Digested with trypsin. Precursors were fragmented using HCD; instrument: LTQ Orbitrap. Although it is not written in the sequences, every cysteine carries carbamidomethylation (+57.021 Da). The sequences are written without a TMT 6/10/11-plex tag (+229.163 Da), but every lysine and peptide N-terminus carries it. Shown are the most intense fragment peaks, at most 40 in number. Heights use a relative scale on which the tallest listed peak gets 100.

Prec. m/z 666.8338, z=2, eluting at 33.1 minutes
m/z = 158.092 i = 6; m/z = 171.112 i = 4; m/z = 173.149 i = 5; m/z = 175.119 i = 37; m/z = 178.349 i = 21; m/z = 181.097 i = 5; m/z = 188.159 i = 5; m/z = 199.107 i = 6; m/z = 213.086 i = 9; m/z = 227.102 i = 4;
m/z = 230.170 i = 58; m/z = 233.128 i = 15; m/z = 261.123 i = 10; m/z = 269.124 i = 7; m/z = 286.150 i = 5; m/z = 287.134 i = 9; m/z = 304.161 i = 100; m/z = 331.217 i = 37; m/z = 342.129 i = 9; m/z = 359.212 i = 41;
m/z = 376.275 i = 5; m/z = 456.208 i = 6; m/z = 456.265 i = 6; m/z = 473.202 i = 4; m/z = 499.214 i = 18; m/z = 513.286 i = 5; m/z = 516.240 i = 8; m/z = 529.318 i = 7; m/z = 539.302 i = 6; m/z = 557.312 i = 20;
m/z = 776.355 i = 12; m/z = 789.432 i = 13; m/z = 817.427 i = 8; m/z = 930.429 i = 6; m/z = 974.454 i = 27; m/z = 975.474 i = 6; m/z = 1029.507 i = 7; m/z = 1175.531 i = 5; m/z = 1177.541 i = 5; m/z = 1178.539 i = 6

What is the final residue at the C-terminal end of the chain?
Arginine (R).

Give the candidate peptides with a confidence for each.
EPTPYPDER, 99%

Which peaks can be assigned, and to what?
y2 304.161
tag ion 230.170
b1 359.212
a1 331.217
y1 175.119
y8 974.454
b3 557.312
y4-NH3 499.214
int PY-CO 233.128
a5 789.432
y6 776.355
int PY 261.123
int PD 213.086
y2-NH3 287.134
int PDE 342.129
b5 817.427
y4 516.240
a3 529.318
b7 1029.507
b2 456.265
y1-NH3 158.092
int PT 199.107
b3-H2O 539.302
int PT-H2O 181.097
y2-H2O 286.150
int PYPD 473.202
int PT-CO 171.112

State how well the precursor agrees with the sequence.
The theoretical value, m/z 666.8353, yields a relative error of -2.2 ppm.

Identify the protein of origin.
Microtubule-associated protein 1A (MAP1A, P78559, Homo sapiens), residues 1955 to 1963 (other genes whose proteins hold it: 1).

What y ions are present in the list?
y1, y2, y4, y6 and y8.

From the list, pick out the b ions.
b1, b2, b3, b5 and b7.